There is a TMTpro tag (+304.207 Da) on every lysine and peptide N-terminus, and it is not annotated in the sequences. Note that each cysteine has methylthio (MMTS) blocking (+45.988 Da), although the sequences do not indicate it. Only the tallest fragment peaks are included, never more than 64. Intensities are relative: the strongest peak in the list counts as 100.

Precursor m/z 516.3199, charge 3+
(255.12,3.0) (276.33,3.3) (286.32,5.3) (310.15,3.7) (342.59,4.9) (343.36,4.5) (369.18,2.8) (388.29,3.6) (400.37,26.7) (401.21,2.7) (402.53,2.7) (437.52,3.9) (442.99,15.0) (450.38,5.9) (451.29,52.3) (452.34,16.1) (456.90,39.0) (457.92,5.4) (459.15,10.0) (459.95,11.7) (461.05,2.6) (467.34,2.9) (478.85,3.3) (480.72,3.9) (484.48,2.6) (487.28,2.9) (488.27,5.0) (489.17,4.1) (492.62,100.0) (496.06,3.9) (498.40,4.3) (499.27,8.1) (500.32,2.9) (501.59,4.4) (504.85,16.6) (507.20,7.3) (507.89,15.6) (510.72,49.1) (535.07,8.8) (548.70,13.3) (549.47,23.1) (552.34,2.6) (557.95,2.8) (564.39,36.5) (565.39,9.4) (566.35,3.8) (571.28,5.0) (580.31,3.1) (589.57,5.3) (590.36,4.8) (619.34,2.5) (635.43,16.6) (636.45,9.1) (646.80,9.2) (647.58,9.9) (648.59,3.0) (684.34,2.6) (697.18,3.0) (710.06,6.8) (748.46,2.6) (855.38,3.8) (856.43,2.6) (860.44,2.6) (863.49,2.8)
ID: EHLDIAIK
Posterior probability: 0.99
Runners-up: none
Monoisotopic mass: 1545.9376 Da
Error: +0.2 ppm
Matched intensity: 56%
Protein: Regulator of microtubule dynamics protein 2 (RMDN2, Q96LZ7)
Residues: 290-297
Species: Homo sapiens
Order not fixed by the main ion series: E1-H2
What each peak is: 451.29: y1, 564.39: y2, 635.43: y3, 748.46: y4, 863.49: y5, 571.28: b2, 684.34: b3, 400.37: b4++, 456.90: b5++, 492.62: b6++, 510.72: precursor-H2O+++, 452.34: y1 isotope, 565.39: y2 isotope, 636.45: y3 isotope

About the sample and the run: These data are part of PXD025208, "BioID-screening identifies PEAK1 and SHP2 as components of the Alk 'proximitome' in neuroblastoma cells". The biological material was derived from Homo sapiens. Recorded for this sample: strain: neuroblastoma cell line expressing inducible ALK-BirA*; material: cells; extract: streptavidin pull-down of biotinylated proteins. enzyme=trypsin. The instrument in this experiment was Orbitrap Fusion Lumos; ions were fragmented by CID. The fragment scans are low resolution (about ±0.5 m/z).